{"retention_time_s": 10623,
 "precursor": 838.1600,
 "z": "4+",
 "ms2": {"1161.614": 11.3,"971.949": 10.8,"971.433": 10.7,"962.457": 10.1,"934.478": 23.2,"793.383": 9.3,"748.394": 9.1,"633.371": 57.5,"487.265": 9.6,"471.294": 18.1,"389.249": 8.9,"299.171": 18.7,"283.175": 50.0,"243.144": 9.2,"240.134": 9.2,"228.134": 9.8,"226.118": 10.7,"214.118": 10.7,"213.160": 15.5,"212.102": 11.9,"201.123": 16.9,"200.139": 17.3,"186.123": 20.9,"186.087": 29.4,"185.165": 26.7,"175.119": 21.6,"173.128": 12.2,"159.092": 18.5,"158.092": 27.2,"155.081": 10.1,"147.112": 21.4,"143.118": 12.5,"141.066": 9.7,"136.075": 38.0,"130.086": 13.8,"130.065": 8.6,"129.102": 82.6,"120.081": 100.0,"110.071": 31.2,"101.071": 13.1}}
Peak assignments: 110.071 Imm-H, 120.081 Imm-F, 129.102 y1-H2O, 130.086 y1-NH3, 147.112 y1, 158.092 a2, 159.092 Imm-W, 173.128 int. IS-CO, 186.087 b2, 186.123 int. VN-CO, 200.139 int. NI-CO, 201.123 int. IS, 214.118 int. VN, 228.134 int. NI, 243.144 int. NK, 299.171 b3, 389.249 y3, 487.265 int. PFNK, 633.371 y5, 748.394 y6, 934.478 y7
Candidate: NAISFHNIHNTFATGGSDGFVNIWDPFNKK at M+1 (75%) / NAISFHNIHN(+0.98)TFATGGSDGFVNIWDPFNKK (5%) / NAISFHN(+0.98)IHNTFATGGSDGFVNIWDPFNKK (5%)
From protein: Mitotic checkpoint protein BUB3 (BUB3, O43684)
Organism: Homo sapiens
Measured neutral mass: 3348.611 Da (M+1 peak)

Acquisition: Sample organism: Homo sapiens. The sample: material: peripheral blood mononuclear cells; treatment: inflammatory stimulation plus dexamethasone; extract: nuclear proteins; method: Q Exactive LC-MS/MS. Fragmentation by HCD.